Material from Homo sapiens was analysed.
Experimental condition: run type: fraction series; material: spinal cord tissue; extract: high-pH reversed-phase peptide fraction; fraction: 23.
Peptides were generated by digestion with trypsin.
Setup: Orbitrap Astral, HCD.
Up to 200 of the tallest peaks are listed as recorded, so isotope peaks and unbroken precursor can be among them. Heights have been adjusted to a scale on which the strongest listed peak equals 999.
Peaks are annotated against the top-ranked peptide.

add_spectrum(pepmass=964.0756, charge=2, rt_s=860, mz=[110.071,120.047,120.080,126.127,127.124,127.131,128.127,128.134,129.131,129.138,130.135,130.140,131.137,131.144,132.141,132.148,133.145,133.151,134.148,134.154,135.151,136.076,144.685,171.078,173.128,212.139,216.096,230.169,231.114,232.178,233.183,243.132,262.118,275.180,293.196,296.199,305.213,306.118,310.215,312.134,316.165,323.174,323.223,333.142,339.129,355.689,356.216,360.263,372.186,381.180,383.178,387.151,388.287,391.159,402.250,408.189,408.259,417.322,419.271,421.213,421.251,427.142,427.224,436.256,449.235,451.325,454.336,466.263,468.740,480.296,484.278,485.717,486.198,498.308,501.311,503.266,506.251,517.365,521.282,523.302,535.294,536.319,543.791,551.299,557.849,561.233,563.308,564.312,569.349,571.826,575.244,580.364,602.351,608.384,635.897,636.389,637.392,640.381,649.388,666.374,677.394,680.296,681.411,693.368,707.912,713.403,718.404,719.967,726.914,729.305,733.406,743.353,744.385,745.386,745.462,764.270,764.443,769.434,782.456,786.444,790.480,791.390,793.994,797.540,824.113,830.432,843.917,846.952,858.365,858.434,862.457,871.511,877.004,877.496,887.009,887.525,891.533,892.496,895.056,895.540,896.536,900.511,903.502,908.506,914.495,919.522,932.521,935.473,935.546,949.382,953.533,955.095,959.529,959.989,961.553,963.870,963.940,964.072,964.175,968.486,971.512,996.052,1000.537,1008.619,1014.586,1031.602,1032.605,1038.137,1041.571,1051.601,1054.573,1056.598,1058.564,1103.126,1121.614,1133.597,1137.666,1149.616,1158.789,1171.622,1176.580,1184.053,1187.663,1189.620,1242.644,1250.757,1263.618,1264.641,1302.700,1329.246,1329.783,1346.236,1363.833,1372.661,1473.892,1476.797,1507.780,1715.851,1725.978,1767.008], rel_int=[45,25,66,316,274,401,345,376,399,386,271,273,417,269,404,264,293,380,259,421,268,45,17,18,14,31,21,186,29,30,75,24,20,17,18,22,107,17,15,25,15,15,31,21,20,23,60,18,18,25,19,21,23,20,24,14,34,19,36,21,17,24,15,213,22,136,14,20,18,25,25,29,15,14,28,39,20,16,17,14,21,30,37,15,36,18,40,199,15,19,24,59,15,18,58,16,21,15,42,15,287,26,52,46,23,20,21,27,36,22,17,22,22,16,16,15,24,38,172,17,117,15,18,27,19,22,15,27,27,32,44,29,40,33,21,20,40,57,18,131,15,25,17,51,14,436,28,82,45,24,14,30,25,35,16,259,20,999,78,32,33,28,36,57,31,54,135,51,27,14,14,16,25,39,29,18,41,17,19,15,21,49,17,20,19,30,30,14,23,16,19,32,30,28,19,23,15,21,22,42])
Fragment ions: y2+ +EK(+304.21) at 580.364, y3+ +T at 681.411, y4+ +T at 782.456, y5+ +I at 895.540, y6+ +I at 1008.619, y7+ +E at 1137.666, y8+ +L at 1250.757, y9+ +L at 1363.833, b1+ +(+304.21)-M at 436.256, b2+ +Q at 564.312, b3+ +L at 677.394, b4+ +L at 790.480, b5+ +E at 919.522, b6+ +I at 1032.605, y4-H2O+ at 764.443, y10-H2O+ at 1473.892, b6-H2O+ at 1014.586, b9-H2O+ at 1329.783, a1+ at 408.259, a2+ at 536.319, a5+ at 891.533, parent++ at 964.072, internal-LE at 243.132, internal-LLE at 356.216, internal-QLLE at 484.278, whole tag at 305.213, reporter at 126.127, reporter at 127.124, reporter at 127.131, reporter at 128.127, reporter at 128.134, reporter at 129.131, reporter at 129.138, reporter at 130.135, reporter at 130.140, reporter at 131.137, reporter at 131.144, reporter at 132.141, reporter at 132.148, reporter at 133.145, reporter at 133.151, reporter at 134.148, reporter at 134.154, reporter at 135.151, y5+ iso1 at 896.536
Candidate sequences:
#1 (+304.21)-MQLLEIITTEK(+304.21)	secure, 99%
Formula: C74[13C]14H153N15[15N]4O25S
Share of listed intensity explained: 68%
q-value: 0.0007
Protein: Trifunctional enzyme subunit alpha, mitochondrial (HADHA, P40939)
Residues: 506-516
Species: Homo sapiens
Precursor neutral mass: 1926.137 Da
Residues the ladder does not order: E10-K11